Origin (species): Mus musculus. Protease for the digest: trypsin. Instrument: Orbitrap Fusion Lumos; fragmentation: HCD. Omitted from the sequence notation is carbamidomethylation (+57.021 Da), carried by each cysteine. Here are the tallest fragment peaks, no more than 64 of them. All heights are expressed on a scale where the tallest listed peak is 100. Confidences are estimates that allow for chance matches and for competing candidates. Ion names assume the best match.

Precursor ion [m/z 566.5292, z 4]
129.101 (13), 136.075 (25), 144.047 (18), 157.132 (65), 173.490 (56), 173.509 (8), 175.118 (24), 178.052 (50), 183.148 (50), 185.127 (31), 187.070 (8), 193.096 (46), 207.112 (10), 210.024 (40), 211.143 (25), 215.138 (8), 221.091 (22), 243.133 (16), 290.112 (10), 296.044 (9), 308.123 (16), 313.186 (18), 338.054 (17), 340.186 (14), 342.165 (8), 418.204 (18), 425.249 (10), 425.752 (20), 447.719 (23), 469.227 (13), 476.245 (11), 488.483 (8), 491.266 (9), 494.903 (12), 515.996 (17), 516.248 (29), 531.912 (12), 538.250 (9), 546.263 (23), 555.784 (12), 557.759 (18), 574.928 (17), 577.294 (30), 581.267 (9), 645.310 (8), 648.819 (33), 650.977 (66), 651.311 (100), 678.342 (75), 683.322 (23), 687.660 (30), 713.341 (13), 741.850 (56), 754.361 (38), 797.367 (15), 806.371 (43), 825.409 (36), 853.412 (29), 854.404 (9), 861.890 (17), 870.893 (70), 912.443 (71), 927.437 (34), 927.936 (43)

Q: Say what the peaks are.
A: y1 (175.118); y4 (418.204); y5 (546.263); y6 (683.322); y6^2 (342.165); y7 (754.361); y9^2 (491.266); y10^2 (555.784); y12^2 (648.819); y13^2 (713.341); y14^2 (741.850); y14^3 (494.903); y15^2 (806.371); y16^2 (870.893); y17^2 (927.437); y18^3 (650.977); y18^4 (488.483); b2 (185.127); b3 (313.186); y15-H2O^2 (797.367); y16-H2O^2 (861.890); a2 (157.132); int(PLE) (340.186); int(PLEE) (469.227); y18^3 13C (651.311); y17^2 13C (927.936)

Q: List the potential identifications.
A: ALQPLEEGEGEEKVAHQAGDR
Probability correct: 99%
Close rivals: none
Likely co-fragmented peptide: GYSFTTTAER/2 at m/z 566.77, with b2 (221.091); b3 (308.123); y4 (476.245); y5 (577.294); y6 (678.342); y7 (825.409); y8 (912.443)